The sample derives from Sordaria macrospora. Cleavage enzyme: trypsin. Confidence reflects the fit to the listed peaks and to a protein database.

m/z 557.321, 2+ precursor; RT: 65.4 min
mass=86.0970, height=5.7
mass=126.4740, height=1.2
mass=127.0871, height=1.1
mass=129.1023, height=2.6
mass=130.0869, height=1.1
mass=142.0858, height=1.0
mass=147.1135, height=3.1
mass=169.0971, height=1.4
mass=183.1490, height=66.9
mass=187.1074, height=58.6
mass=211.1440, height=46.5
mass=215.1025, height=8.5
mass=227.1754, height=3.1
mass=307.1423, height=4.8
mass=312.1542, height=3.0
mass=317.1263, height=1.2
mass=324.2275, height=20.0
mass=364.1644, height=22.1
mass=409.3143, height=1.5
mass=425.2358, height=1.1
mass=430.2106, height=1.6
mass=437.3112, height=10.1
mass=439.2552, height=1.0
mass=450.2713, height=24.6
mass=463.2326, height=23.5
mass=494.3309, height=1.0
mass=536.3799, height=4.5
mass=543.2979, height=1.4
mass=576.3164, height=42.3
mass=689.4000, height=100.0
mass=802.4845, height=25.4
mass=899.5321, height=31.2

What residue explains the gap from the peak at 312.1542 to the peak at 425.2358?
Subtraction gives 113.0816, which matches the residue mass of leucine or isoleucine (L/I) (113.0841).

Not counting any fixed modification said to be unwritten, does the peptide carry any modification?
Yep: carbamidomethylation on C9.

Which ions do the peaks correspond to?
147.1135 = y1 +K | 307.1423 = y2 +C[Carbamidomethyl] | 364.1644 = y3 +G | 463.2326 = y4 +V | 576.3164 = y5 +L | 689.4000 = y6 +I | 802.4845 = y7 +I | 899.5321 = y8 +P | 450.2713 = y8^2 | 215.1025 = b2 +DV | 312.1542 = b3 +P | 425.2358 = b4 +I | 129.1023 = y1-H2O | 130.0869 = y1-NH3 | 187.1074 = a2 | 183.1490 = internal PI-CO | 211.1440 = internal PI | 227.1754 = internal II | 317.1263 = internal VGC[Carbamidomethyl] | 324.2275 = internal PII | 430.2106 = internal LVGC[Carbamidomethyl] | 437.3112 = internal PIIL | 536.3799 = internal PIILV | 86.0970 = imm L/I

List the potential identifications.
DVPIILVGC[Carbamidomethyl]K
Probability: 99%

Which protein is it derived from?
RHO1 protein (SMACR_06239, A0A8S8ZPP4), residues 110 to 119.

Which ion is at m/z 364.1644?
What appears at m/z 364.1644 is y3, namely the last 3 residues (GCK), charge 1+.

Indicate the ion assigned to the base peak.
The identity of the m/z 689.4000 peak is y6: the last 6 residues (ILVGCK), charge 1+.

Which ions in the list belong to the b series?
b2, b3 and b4.